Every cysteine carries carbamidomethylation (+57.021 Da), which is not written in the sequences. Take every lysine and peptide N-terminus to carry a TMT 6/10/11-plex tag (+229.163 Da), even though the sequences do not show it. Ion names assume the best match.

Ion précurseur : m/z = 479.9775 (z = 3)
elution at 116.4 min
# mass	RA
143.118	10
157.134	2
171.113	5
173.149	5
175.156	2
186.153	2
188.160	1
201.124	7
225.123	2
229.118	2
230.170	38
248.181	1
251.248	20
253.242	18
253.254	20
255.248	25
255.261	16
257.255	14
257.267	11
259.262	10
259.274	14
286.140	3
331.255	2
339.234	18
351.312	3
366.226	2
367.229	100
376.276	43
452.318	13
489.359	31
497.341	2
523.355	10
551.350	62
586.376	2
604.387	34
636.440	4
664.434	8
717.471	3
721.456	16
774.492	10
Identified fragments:
y1 +K 376.276
y2 +L 489.359
y3 +D 604.387
y4 +L 717.471
y5 +G 774.492
b1 +H 367.229
b3 +LA 551.350
b4 +L 664.434
b5 +G 721.456
y3-H2O 586.376
a1 339.234
a2 452.318
a3 523.355
a4 636.440
int. LG-CO 143.118
int. LG 171.113
int. LD-CO 201.124
int. LD 229.118
int. GLD 286.140
intact tag 230.170
Sequence: HLALGLDLK, 99%
Mods: only the fixed ones
Monoisotopic mass: 1436.9121 Da
Error: -1.0 ppm
Backbone bonds with an ion: 7 of 8

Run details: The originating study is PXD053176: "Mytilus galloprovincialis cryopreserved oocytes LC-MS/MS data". Species of origin: Mytilus galloprovincialis. Protein digestion was performed with trypsin. For these measurements the instrument was LTQ Orbitrap Elite.